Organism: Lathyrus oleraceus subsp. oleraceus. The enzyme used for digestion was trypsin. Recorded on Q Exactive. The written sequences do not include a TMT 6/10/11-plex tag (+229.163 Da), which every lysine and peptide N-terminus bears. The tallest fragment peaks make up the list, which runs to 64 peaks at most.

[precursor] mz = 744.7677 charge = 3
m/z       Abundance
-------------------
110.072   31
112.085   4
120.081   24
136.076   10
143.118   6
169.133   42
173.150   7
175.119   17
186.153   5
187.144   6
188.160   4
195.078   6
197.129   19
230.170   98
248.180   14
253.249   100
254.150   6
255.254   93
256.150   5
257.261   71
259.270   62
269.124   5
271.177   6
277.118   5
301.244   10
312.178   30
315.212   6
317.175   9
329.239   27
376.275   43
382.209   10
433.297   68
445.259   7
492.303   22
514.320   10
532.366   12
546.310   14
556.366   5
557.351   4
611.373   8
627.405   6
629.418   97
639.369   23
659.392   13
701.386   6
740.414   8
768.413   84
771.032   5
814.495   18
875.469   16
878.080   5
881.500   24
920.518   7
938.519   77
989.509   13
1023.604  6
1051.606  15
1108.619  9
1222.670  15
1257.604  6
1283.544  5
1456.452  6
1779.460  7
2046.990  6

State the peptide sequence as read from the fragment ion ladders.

The precursor at m/z 744.7677, charge 3+, has a neutral mass of 2231.281 Da.

The y-ion series, read from the C-terminus, with a start of 19.018 (water plus a proton):
y1 376.275: +357.257 = K(+229.16)
y2 433.297: +57.022 = G
y3 532.366: +99.069 = V
y4 629.418: +97.052 = P
y6 814.495: +185.077 = a gap that could be A + N, or G + Q
Going from the last y ion to the whole peptide (MH+): 1417.79 = unidentified residues

b-ion series, N-terminus onward, starting at 1.007 (a proton):
b1 329.239: +328.232 = V with the terminal +229.16
b2 492.303: +163.064 = Y
b3 639.369: +147.066 = F
b4 768.413: +129.044 = E
b5 881.500: +113.087 = L/I
b6 938.519: +57.019 = G
b7 1051.606: +113.087 = L/I
b8 1108.619: +57.013 = G
b9 1222.670: +114.051 = N

From b 1222.670, y 814.495 and the neutral mass: 196.13 = a gap that could be P + V

Putting the steps together: VYFELGLGN{196.13}{185.077}PVGK. This is not a full sequence. Mass does not tell L from I, so L stands for either.

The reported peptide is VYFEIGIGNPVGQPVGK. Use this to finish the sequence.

- PV: calculated 196.121, observed 196.13
- GQ: calculated 185.080, observed 185.077
Peptide mass: 2231.272 Da (calculated).

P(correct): 0.99
Identified fragments:
imm(F): 120.081
imm(Y): 136.076
internal PV-CO: 169.133
internal PV: 197.129
intact tag: 230.170
internal PVG: 254.150
internal GNP: 269.124
internal FE: 277.118
a1: 301.244
y4 2+: 315.212
b1: 329.239
y1: 376.275
internal IGNP: 382.209
y2: 433.297
b2: 492.303
y3: 532.366
a3: 611.373
y4: 629.418
b3: 639.369
a4: 740.414
b4: 768.413
y6: 814.495
b5: 881.500
b6-H2O: 920.518
b6: 938.519
a7: 1023.604
b7: 1051.606
b8: 1108.619
b9: 1222.670